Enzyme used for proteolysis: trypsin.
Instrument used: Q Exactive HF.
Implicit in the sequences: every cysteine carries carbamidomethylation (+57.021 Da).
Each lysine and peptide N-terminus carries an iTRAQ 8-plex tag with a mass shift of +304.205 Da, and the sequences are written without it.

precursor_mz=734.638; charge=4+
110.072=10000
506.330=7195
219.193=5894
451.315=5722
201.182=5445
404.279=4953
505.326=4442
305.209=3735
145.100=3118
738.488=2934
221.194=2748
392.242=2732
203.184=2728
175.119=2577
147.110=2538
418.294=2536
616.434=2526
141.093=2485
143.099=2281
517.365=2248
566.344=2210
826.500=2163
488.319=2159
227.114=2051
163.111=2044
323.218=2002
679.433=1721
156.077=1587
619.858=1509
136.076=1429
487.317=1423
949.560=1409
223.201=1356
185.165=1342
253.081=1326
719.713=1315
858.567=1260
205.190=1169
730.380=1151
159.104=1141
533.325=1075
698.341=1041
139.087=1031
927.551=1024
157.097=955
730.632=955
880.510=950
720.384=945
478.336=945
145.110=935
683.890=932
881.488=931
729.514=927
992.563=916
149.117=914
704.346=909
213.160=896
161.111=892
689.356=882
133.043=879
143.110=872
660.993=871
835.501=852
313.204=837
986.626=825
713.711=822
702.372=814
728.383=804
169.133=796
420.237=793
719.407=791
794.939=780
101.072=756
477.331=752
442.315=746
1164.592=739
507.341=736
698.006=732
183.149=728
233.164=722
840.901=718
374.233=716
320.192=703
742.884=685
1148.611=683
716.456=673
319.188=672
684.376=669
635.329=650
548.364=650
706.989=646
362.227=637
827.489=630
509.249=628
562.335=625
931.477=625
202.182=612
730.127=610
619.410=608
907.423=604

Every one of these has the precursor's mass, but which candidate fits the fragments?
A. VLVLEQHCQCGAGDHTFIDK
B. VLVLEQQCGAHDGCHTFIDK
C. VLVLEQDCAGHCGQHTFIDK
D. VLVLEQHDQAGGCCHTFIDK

Candidate D. The b and y ions that match come to 12 for A, 11 for B, 11 for C and 15 for D.

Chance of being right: 0.90
Peak assignments:
y1+ 451.315
y2+ 566.344
y3+ 679.433
y4+ 826.500
y5+ 927.551
b1+ 404.279
b2+ 517.365
b3+ 616.434
b4+ 729.514
b5+ 858.567
b6+ 986.626
b7++ 562.335
b8++ 619.858
b9++ 683.890
b10++ 719.407
y12-NH3++ 840.901
p-H2O++++ 730.127
p-NH3++++ 730.380
Q immonium 101.072
H immonium 110.072
C(cam) immonium 133.043
p-NH3++++ M+1 730.632